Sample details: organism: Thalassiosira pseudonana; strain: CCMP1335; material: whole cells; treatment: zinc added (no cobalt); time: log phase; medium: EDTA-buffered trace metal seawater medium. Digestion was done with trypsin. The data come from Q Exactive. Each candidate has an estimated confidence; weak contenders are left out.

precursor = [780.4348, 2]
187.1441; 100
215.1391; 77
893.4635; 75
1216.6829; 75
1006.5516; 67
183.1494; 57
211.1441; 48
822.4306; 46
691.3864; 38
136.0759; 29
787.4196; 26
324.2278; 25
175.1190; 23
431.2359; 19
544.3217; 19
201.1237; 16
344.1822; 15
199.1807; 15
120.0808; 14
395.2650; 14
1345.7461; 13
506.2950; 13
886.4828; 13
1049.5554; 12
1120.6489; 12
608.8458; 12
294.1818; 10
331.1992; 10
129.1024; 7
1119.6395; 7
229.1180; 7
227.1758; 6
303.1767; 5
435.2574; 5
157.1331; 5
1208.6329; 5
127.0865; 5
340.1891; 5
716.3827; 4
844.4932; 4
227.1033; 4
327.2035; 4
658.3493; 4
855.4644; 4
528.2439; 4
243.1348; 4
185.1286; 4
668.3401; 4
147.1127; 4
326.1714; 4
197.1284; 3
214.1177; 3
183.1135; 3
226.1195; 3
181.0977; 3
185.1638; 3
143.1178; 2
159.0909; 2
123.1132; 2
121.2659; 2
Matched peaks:
175.1190 y1 +R
303.1767 y2 +Q
431.2359 y3 +Q
544.3217 y4 +I
691.3864 y5 +F
822.4306 y6 +M
893.4635 y7 +A
1006.5516 y8 +L
1119.6395 y9 +I
1216.6829 y10 +P
608.8458 y10++
1345.7461 y11 +E
215.1391 b2 +TL
344.1822 b3 +E
197.1284 b2-H2O
326.1714 b3-H2O
187.1441 a2
157.1331 internal-LA-CO
183.1494 internal-PI-CO
185.1286 internal-LA
199.1807 internal-IL-CO
211.1441 internal-PI
227.1033 internal-EP
227.1758 internal-IL
243.1348 internal-LE
324.2278 internal-PIL
340.1891 internal-LEP
395.2650 internal-PILA
120.0808 F immonium
Proposed peptides:
1. TLEPILAMFIQQR (99%)
Modified residues: none
Molecular formula: C71H118N18O19S
Monoisotopic mass: 1558.8541 Da
Bonds covered: 11 of 12
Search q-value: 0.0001